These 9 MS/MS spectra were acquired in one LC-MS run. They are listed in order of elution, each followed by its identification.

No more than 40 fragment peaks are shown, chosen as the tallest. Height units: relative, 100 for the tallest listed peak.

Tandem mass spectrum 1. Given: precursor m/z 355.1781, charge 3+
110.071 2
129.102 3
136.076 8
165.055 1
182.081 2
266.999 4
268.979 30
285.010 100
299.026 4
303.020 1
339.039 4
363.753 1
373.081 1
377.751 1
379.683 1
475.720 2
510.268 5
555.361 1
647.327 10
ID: ISSEHARTY
Reliability: 0.99
Other contenders: none close
Modified residues: none
Residues the ladder does not order: S2-E4, A6-T8
Interpreted peaks:
110.071 2 imm. H
129.102 3 n/a
136.076 8 imm. Y
165.055 1 n/a
182.081 2 y1
266.999 4 n/a
268.979 30 n/a
285.010 100 n/a
299.026 4 n/a
303.020 1 n/a
339.039 4 n/a
363.753 1 n/a
373.081 1 n/a
377.751 1 n/a
379.683 1 y6-H2O++
475.720 2 y8++
510.268 5 y4
555.361 1 n/a
647.327 10 y5

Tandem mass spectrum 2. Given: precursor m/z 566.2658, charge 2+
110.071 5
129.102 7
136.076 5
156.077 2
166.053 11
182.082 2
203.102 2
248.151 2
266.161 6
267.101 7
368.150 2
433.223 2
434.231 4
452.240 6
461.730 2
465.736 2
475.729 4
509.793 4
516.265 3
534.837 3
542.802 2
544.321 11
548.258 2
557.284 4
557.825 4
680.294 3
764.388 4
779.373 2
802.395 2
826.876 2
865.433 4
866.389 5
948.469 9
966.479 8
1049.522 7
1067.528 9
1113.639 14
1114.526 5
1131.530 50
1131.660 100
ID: HKWPTNTTM[Oxidation]
Reliability: 0.99
Other contenders: none close
Modified residues: oxidation on M9
Residues the ladder does not order: H1-K2, P4-N6
Interpreted peaks:
110.071 5 imm. H
129.102 7 n/a
136.076 5 n/a
156.077 2 n/a
166.053 11 y1
182.082 2 n/a
203.102 2 y2-CH4SO
248.151 2 b2-H2O
266.161 6 b2
267.101 7 y2
368.150 2 y3
433.223 2 b7++
434.231 4 b3-H2O
452.240 6 b3
461.730 2 n/a
465.736 2 n/a
475.729 4 n/a
509.793 4 n/a
516.265 3 n/a
534.837 3 n/a
542.802 2 n/a
544.321 11 n/a
548.258 2 n/a
557.284 4 n/a
557.825 4 n/a
680.294 3 y6
764.388 4 b6
779.373 2 n/a
802.395 2 n/a
826.876 2 n/a
865.433 4 b7
866.389 5 n/a
948.469 9 b8-H2O
966.479 8 b8
1049.522 7 n/a
1067.528 9 n/a
1113.639 14 n/a
1114.526 5 n/a
1131.530 50 p
1131.660 100 n/a

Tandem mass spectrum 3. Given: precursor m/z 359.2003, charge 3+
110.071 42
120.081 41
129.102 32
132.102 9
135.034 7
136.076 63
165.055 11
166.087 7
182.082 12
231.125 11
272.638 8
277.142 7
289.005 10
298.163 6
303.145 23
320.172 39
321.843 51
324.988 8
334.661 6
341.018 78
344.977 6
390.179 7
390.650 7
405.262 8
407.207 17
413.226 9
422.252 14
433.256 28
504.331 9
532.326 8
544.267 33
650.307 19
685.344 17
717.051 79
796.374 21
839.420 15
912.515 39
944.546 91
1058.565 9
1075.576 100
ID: YRLVHRTM
Reliability: 0.99
Other contenders: none close
Modified residues: none
Residues the ladder does not order: R6-M8
Interpreted peaks:
110.071 42 imm. H
120.081 41 n/a
129.102 32 n/a
132.102 9 n/a
135.034 7 n/a
136.076 63 imm. Y
165.055 11 n/a
166.087 7 n/a
182.082 12 n/a
231.125 11 n/a
272.638 8 y4++
277.142 7 n/a
289.005 10 n/a
298.163 6 n/a
303.145 23 b2-NH3
320.172 39 b2
321.843 51 n/a
324.988 8 n/a
334.661 6 n/a
341.018 78 n/a
344.977 6 n/a
390.179 7 y3-NH3
390.650 7 n/a
405.262 8 a3
407.207 17 y3
413.226 9 n/a
422.252 14 n/a
433.256 28 b3
504.331 9 a4
532.326 8 b4
544.267 33 y4
650.307 19 n/a
685.344 17 n/a
717.051 79 n/a
796.374 21 n/a
839.420 15 n/a
912.515 39 y7
944.546 91 n/a
1058.565 9 n/a
1075.576 100 n/a

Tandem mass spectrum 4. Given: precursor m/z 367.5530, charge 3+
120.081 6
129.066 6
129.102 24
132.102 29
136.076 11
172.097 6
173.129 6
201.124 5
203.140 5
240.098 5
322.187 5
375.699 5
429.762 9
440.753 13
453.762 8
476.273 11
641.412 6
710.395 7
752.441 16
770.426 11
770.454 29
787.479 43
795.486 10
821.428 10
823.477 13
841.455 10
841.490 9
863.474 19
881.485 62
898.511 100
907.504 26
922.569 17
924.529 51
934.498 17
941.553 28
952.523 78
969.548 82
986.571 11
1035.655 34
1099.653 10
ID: KKRDLEQAI
Reliability: 0.98
Other contenders: none close
Modified residues: none
Residues the ladder does not order: R3-L5
Interpreted peaks:
120.081 6 n/a
129.066 6 n/a
129.102 24 b2++
132.102 29 y1
136.076 11 n/a
172.097 6 n/a
173.129 6 n/a
201.124 5 n/a
203.140 5 y2
240.098 5 n/a
322.187 5 n/a
375.699 5 n/a
429.762 9 n/a
440.753 13 b7-H2O++
453.762 8 n/a
476.273 11 b8-H2O++
641.412 6 b5
710.395 7 n/a
752.441 16 b6-H2O
770.426 11 n/a
770.454 29 b6
787.479 43 n/a
795.486 10 n/a
821.428 10 n/a
823.477 13 n/a
841.455 10 n/a
841.490 9 n/a
863.474 19 n/a
881.485 62 b7-NH3
898.511 100 b7
907.504 26 n/a
922.569 17 n/a
924.529 51 n/a
934.498 17 n/a
941.553 28 a8
952.523 78 b8-NH3
969.548 82 b8
986.571 11 n/a
1035.655 34 n/a
1099.653 10 n/a

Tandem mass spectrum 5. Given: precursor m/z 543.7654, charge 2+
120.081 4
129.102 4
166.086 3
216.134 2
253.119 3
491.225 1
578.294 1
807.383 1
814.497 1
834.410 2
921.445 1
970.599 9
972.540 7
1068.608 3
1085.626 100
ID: SKFSQQQSF
Reliability: 0.90
Other contenders: none close
Modified residues: none
Residues the ladder does not order: S1-K2, F3-Q5
Interpreted peaks:
120.081 4 imm. F
129.102 4 n/a
166.086 3 y1
216.134 2 b2
253.119 3 y2
491.225 1 y4-H2O
578.294 1 b5
807.383 1 n/a
814.497 1 n/a
834.410 2 b7
921.445 1 b8
970.599 9 n/a
972.540 7 n/a
1068.608 3 n/a
1085.626 100 n/a

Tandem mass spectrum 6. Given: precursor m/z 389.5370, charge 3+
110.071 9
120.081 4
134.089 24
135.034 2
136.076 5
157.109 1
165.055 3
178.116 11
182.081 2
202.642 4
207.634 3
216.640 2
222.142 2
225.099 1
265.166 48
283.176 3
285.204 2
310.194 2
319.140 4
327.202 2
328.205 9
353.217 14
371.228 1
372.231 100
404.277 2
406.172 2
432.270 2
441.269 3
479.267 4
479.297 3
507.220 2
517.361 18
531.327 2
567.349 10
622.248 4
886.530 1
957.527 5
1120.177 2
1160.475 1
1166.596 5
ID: RKFLDTSHY
Reliability: 0.90
Other contenders: none close
Modified residues: none
Residues the ladder does not order: R1-K2
Interpreted peaks:
110.071 9 imm. H
120.081 4 imm. F
134.089 24 n/a
135.034 2 n/a
136.076 5 imm. Y
157.109 1 n/a
165.055 3 n/a
178.116 11 n/a
182.081 2 y1
202.642 4 n/a
207.634 3 b3-H2O++
216.640 2 b3++
222.142 2 n/a
225.099 1 n/a
265.166 48 n/a
283.176 3 n/a
285.204 2 b2
310.194 2 n/a
319.140 4 y2
327.202 2 n/a
328.205 9 n/a
353.217 14 n/a
371.228 1 n/a
372.231 100 n/a
404.277 2 a3
406.172 2 y3
432.270 2 b3
441.269 3 n/a
479.267 4 n/a
479.297 3 n/a
507.220 2 y4
517.361 18 n/a
531.327 2 n/a
567.349 10 n/a
622.248 4 y5
886.530 1 n/a
957.527 5 n/a
1120.177 2 n/a
1160.475 1 n/a
1166.596 5 p

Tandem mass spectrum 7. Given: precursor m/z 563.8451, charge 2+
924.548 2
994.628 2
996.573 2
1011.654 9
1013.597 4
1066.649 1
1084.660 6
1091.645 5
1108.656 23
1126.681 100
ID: DNIRRLRAL
Reliability: 0.90
Other contenders: none close
Modified residues: none
Residues the ladder does not order: N2-R7, A8-L9
Interpreted peaks:
924.548 2 b7
994.628 2 y8-NH3
996.573 2 n/a
1011.654 9 y8
1013.597 4 n/a
1066.649 1 n/a
1084.660 6 n/a
1091.645 5 n/a
1108.656 23 n/a
1126.681 100 p

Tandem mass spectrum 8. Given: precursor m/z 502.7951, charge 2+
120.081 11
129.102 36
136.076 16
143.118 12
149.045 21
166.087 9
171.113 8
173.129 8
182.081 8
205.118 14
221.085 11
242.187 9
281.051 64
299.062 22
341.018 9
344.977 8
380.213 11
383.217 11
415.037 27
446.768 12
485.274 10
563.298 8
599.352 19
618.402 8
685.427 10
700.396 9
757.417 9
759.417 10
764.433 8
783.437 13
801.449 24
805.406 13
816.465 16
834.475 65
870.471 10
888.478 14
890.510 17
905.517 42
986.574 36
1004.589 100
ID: VATDVKKLM
Reliability: 0.90
Other contenders: none close
Modified residues: none
Residues the ladder does not order: T3-D4, V5-M9
Interpreted peaks:
120.081 11 n/a
129.102 36 n/a
136.076 16 n/a
143.118 12 a2
149.045 21 n/a
166.087 9 n/a
171.113 8 b2
173.129 8 n/a
182.081 8 n/a
205.118 14 n/a
221.085 11 n/a
242.187 9 n/a
281.051 64 n/a
299.062 22 n/a
341.018 9 n/a
344.977 8 n/a
380.213 11 n/a
383.217 11 n/a
415.037 27 n/a
446.768 12 n/a
485.274 10 n/a
563.298 8 n/a
599.352 19 n/a
618.402 8 y5
685.427 10 n/a
700.396 9 n/a
757.417 9 n/a
759.417 10 n/a
764.433 8 n/a
783.437 13 n/a
801.449 24 n/a
805.406 13 n/a
816.465 16 y7-H2O
834.475 65 y7
870.471 10 n/a
888.478 14 y8-NH3
890.510 17 n/a
905.517 42 y8
986.574 36 n/a
1004.589 100 n/a

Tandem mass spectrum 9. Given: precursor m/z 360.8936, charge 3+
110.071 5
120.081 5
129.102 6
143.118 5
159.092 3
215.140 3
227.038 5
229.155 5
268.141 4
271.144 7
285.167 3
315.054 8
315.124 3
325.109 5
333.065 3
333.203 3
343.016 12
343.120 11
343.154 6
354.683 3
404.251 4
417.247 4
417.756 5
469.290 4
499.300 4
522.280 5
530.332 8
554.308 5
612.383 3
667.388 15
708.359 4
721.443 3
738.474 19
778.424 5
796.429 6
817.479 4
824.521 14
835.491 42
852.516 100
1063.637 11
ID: QRLALRNPL
Reliability: 0.99
Other contenders: none close
Modified residues: none
Residues the ladder does not order: Q1-R2, L3-A4, P8-L9
Interpreted peaks:
110.071 5 n/a
120.081 5 n/a
129.102 6 n/a
143.118 5 n/a
159.092 3 n/a
215.140 3 n/a
227.038 5 n/a
229.155 5 y2
268.141 4 b2-NH3
271.144 7 n/a
285.167 3 b2
315.054 8 n/a
315.124 3 n/a
325.109 5 n/a
333.065 3 n/a
333.203 3 n/a
343.016 12 n/a
343.120 11 n/a
343.154 6 n/a
354.683 3 n/a
404.251 4 n/a
417.247 4 n/a
417.756 5 b7-H2O++
469.290 4 b4
499.300 4 y4
522.280 5 n/a
530.332 8 n/a
554.308 5 n/a
612.383 3 y5
667.388 15 n/a
708.359 4 n/a
721.443 3 b6-NH3
738.474 19 b6
778.424 5 n/a
796.429 6 n/a
817.479 4 n/a
824.521 14 a7
835.491 42 b7-NH3
852.516 100 b7
1063.637 11 n/a

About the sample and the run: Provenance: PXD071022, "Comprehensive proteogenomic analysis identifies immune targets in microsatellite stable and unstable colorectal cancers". The specimen is from Homo sapiens. Sample details: material: primary tumor tissue (colon); clinical group: colorectal adenocarcinoma; extract: HLA class I peptides (W6/32 immunoprecipitation). Protease: none. Run on Orbitrap Ascend.